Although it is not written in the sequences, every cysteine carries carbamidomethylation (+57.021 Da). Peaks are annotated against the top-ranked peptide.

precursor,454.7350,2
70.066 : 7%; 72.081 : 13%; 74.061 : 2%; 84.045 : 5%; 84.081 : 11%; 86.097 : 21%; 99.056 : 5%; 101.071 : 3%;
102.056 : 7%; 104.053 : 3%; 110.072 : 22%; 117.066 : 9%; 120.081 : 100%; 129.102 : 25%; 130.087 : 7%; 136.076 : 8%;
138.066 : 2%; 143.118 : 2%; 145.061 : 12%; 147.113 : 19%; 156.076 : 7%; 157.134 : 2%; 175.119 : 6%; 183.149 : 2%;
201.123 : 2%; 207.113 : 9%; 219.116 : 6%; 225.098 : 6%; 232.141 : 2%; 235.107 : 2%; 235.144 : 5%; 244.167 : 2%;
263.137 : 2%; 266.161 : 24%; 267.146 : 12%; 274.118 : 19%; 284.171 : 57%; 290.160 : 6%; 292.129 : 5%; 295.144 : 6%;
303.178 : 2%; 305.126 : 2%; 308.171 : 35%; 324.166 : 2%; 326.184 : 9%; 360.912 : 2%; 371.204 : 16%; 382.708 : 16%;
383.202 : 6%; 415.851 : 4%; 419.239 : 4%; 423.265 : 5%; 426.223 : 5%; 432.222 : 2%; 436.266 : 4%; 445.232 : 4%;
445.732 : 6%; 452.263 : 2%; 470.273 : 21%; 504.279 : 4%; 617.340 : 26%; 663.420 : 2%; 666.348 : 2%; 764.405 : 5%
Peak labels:
- immonium V, 72.081
- immonium K-NH3, 84.081
- immonium H, 110.072
- a2+, 117.066
- immonium F, 120.081
- y1-H2O+, 129.102
- y1-NH3+, 130.087
- b2+, 145.061
- y1+, 147.113
- int. SF-CO, 207.113
- int. SH, 225.098
- int. SF, 235.107
- y2-H2O+, 266.161
- y2-NH3+, 267.146
- b3-H2O+, 274.118
- y2+, 284.171
- b3+, 292.129
- int. FF, 295.144
- int. VSH, 324.166
- y3+, 371.204
- y6++, 382.708
- y7++, 426.223
- p-H2O++, 445.732
- y4-H2O+, 452.263
- y4+, 470.273
- y5+, 617.340
- y6+, 764.405
Leading candidate: GSFFVSHK, probability 0.99
PTMs: none
Theoretical neutral mass: 907.4552 Da
Error: +0.3 ppm
Share of listed intensity explained: 71%
Protein's organism: Psylliodes chrysocephalus
Order not shown by the fragments: none

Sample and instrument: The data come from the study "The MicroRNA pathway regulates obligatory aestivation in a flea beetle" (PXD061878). The sample under study is from Psylliodes chrysocephalus. Recorded for this sample: material: whole body, adult females (pool of 4). Protease for the digest: trypsin. Data were collected with HCD fragmentation on Q Exactive.